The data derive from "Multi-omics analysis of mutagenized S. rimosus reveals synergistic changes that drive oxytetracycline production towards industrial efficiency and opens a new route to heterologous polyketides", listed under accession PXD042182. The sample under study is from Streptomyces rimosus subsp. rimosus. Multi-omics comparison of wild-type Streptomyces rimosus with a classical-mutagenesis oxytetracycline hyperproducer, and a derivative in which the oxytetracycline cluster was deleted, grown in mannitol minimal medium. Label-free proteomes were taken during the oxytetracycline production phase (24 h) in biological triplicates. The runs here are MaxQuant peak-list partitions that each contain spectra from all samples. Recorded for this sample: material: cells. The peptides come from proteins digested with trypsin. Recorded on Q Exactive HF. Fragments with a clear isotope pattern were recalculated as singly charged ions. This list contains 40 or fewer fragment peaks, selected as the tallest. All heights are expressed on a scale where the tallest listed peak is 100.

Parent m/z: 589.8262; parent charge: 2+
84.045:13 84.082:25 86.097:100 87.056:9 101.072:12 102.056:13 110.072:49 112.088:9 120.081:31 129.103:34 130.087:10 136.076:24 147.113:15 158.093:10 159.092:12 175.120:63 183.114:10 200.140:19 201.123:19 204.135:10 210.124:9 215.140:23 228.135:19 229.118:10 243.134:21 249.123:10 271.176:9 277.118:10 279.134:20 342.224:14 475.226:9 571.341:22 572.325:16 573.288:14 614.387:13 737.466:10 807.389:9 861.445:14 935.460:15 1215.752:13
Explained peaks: 147.113 is y1 | 204.135 is y2 | 201.123 is b2 | 129.103 is y1-H2O | 130.087 is y1-NH3 | 183.114 is b2-H2O | 84.082 is imm. K-NH3 | 86.097 is imm. L/I
Best hit: LSTTC[Carbamidomethyl]SLIVGK (0.90)
Monoisotopic mass: 1177.6377 Da | Error: +0.2 ppm | Explained intensity: 29% | Backbone bonds with an ion: 3 of 10 | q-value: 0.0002 | Species: Streptomyces rimosus | Measured neutral mass: 1177.638 Da | Residues whose order the peaks leave open: L1-S2, T3-V9